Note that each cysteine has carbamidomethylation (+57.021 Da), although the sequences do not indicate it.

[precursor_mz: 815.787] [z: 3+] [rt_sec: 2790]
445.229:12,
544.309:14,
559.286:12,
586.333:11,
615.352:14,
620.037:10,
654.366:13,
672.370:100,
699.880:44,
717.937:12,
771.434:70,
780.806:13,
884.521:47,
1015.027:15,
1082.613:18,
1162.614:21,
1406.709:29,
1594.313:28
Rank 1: PSVAGFLLQKELDYLVGAVSNPK [90%]
Formula: C113H181N27O33 | Share of listed intensity explained: 69% | Observed mass: 2444.339 Da
What each peak is:
- 544.309: y5
- 559.286: b6
- 615.352: y6
- 654.366: b7-H2O
- 672.370: b7
- 699.880: b13 2+
- 771.434: y8
- 884.521: y9
- 1162.614: y11

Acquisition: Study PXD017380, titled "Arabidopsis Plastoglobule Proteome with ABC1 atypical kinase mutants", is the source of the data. The sample was obtained from Arabidopsis thaliana. The sample: strain: Col-0; time: 2.5 weeks growth; medium: soil, 16 hour photoperiod. Digestion: trypsin. Tandem mass spectra were obtained on Q Exactive.